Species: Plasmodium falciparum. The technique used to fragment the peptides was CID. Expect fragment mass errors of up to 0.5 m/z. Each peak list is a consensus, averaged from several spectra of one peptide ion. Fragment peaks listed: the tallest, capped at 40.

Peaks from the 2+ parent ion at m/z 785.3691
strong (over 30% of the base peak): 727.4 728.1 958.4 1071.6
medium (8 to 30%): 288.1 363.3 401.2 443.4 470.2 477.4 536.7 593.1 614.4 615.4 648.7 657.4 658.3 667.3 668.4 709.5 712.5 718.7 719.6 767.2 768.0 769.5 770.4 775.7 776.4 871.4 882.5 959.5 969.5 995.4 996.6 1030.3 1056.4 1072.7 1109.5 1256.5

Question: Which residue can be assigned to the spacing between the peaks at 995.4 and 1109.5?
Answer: The residue matching the gap of 114.1 is asparagine (N), residue mass 114.0.

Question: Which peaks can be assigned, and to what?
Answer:
  882.5 y7
  969.5 y8
  1056.4 y9
  288.1 b3
  401.2 b4
  995.4 b10
  1109.5 b11
  1256.5 b12
  363.3 y3-H3PO4
  477.4 y4-H3PO4
  614.4 y5-H3PO4
  871.4 y8-H3PO4
  958.4 y9-H3PO4
  1071.6 y10-H3PO4
  657.4 y12-H3PO4++
  769.5 b8-H2O
  712.5 y5 or b13++
  776.4 precursor-H2O++
  615.4 y5-H3PO4 isotope
  770.4 b8-H2O isotope
  959.5 y9-H3PO4 isotope
  996.6 b10 isotope
  1072.7 y10-H3PO4 isotope

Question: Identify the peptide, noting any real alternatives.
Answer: ASEIISSVAHNFS[+79.9663]K [99%]